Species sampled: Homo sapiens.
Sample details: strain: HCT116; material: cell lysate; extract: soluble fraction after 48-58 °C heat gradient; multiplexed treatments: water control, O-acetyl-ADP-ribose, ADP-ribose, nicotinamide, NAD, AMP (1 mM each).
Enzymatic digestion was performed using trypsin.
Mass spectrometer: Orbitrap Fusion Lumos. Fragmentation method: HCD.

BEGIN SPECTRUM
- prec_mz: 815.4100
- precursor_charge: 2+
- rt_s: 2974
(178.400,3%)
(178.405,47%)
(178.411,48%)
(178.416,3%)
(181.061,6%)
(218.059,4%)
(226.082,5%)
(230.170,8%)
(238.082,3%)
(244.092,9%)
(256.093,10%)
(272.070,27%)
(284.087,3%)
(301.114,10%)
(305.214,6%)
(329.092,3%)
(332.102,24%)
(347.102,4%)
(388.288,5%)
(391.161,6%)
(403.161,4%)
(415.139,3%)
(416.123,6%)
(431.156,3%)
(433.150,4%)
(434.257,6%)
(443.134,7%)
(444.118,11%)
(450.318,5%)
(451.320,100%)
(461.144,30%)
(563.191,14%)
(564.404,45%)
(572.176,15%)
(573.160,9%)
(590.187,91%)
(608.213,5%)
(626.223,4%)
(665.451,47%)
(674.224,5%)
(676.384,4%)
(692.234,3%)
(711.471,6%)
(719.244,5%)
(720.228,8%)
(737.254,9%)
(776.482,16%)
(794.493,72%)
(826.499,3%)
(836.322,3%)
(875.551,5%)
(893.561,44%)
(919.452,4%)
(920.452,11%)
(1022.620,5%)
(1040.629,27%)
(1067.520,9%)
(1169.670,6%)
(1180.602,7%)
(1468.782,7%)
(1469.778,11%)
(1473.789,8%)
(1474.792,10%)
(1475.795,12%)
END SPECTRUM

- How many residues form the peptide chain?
  Residues: 11.

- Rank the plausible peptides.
  1. [Acetyl]-SC[Carbamidomethyl]GNEFVETLK[TMTpro]	0.99

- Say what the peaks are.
  451.320 -> y1 | 564.404 -> y2 | 665.451 -> y3 | 794.493 -> y4 | 893.561 -> y5 | 1040.629 -> y6 | 1169.670 -> y7 | 347.102 -> b3 | 461.144 -> b4 | 590.187 -> b5 | 737.254 -> b6 | 836.322 -> b7 | 776.482 -> y4-H2O | 875.551 -> y5-H2O | 1022.620 -> y6-H2O | 272.070 -> b2-H2O | 329.092 -> b3-H2O | 443.134 -> b4-H2O | 444.118 -> b4-NH3 | 572.176 -> b5-H2O | 573.160 -> b5-NH3 | 719.244 -> b6-H2O | 720.228 -> b6-NH3 | 433.150 -> a4 | 218.059 -> internal C[Carbamidomethyl]G | 226.082 -> internal NE-H2O | 244.092 -> internal NE | 301.114 -> internal GNE | 332.102 -> internal C[Carbamidomethyl]GN | 391.161 -> internal NEF | 305.214 -> cleaved tag

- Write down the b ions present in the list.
  b3, b4, b5, b6 and b7.

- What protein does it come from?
  HAUS augmin-like complex subunit 3 (HAUS3, Q68CZ6), residues 2 to 12.

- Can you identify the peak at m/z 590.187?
  m/z 590.187 corresponds to b5, i.e. the first 5 residues (SCGNE), charge 1+.